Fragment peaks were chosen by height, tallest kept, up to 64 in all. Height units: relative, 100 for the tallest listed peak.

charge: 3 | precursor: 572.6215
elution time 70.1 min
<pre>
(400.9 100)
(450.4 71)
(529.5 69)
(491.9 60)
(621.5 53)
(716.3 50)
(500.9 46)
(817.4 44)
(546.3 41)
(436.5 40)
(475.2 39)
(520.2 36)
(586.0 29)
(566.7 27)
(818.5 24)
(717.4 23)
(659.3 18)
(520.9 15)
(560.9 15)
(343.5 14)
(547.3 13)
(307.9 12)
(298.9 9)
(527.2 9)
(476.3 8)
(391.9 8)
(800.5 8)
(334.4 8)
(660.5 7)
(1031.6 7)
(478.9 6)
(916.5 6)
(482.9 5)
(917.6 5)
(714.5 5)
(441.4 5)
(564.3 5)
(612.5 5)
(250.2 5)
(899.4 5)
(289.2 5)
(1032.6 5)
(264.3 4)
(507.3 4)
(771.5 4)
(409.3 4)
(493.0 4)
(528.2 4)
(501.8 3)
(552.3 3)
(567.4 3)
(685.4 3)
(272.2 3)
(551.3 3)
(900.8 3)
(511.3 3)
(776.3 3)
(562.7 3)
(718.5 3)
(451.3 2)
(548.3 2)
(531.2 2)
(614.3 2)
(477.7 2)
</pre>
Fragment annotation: 289.2 y(2), 475.2 y(3), 546.3 y(4), 659.3 y(5), 716.3 y(6), 817.4 y(7), 409.3 y(7)^2+, 916.5 y(8), 1031.6 y(9), 527.2 b(2), 614.3 b(3), 307.9 b(3)^2+, 685.4 b(4), 343.5 b(4)^2+, 400.9 b(5)^2+, 899.4 b(6), 450.4 b(6)^2+, 500.9 b(7)^2+, 529.5 b(8)^2+, 586.0 b(9)^2+, 621.5 b(10)^2+, 714.5 b(11)^2+, 771.5 b(12)^2+, 491.9 b(7)-18^2+, 520.2 b(8)-18^2+, 566.7 prec-18^3+, 476.3 y(3) isotope, 547.3 y(4) isotope, 717.4 y(6) isotope, 818.5 y(7) isotope, 1032.6 y(9) isotope
Proposed sequence: [+229.1629]-C[+57.0215]HSADVTGLAWNR 0.99
Modified residues: a TMT 6/10/11-plex tag on the N-terminus and carbamidomethylation on C1; Calculated monoisotopic mass: 1714.8412 Da; Precursor mass error: +0.8 ppm; Backbone bonds with an ion: 11 of 12

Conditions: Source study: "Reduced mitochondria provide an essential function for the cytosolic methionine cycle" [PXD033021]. Sample source (organism): Paratrimastix pyriformis. Sample conditions: material: cells; tmt channels: differential centrifugation subcellular fractions (LOPIT). The digesting enzyme was trypsin. The instrument was Orbitrap Fusion, and the fragmentation method was CID. Fragments were measured at unit resolution, so match them within 0.5 m/z.